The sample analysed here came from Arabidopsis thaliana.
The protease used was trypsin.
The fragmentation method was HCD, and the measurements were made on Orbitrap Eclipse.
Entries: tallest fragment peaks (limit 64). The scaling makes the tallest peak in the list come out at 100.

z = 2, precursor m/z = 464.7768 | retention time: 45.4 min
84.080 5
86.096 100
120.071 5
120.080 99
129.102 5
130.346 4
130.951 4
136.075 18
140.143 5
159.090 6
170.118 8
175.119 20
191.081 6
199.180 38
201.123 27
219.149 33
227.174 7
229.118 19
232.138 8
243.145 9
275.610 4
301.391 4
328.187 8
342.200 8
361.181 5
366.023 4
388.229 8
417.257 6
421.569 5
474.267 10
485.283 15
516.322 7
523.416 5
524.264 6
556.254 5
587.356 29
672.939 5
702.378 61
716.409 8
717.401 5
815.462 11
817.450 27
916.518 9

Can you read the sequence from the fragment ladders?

The precursor ion (m/z 464.7768, charge 2+) has a neutral mass of 927.539 Da.

y ions: C-terminus first, starting mass water plus a proton (19.018):
y1 175.119: +156.101 = R
y2 232.138: +57.019 = G
y3 361.181: +129.043 = E
y4 474.267: +113.086 = L/I
y5 587.356: +113.089 = L/I
y6 702.378: +115.022 = D
y7 815.462: +113.084 = L/I
Spacing between the final y ion and MH+: 113.08 = L/I

Here is the b series, read from the N-terminus and starting from a proton (1.007):
b2 227.174: +226.167 = a gap consistent with L/I + L/I
b3 342.200: +115.026 = D

The peptide that matches is IIDLIEGR, with a calculated mass of 927.539 Da. Note that the steps do not separate L from I.

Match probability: 99%
Identified fragments: 86.096 immonium L/I | 702.378 y6 | 199.180 a2 | 587.356 y5 | 201.123 internal ID-28 | 175.119 y1 | 229.118 internal ID | 815.462 y7 | 474.267 y4 | 342.200 b3 | 232.138 y2 | 227.174 b2 | 361.181 y3
Likely interfering peptide: FVDLVTEAVNKR/3 at m/z 464.26, with 417.257 y3 | 516.322 y4 | 716.409 y6 | 817.450 y7 | 916.518 y8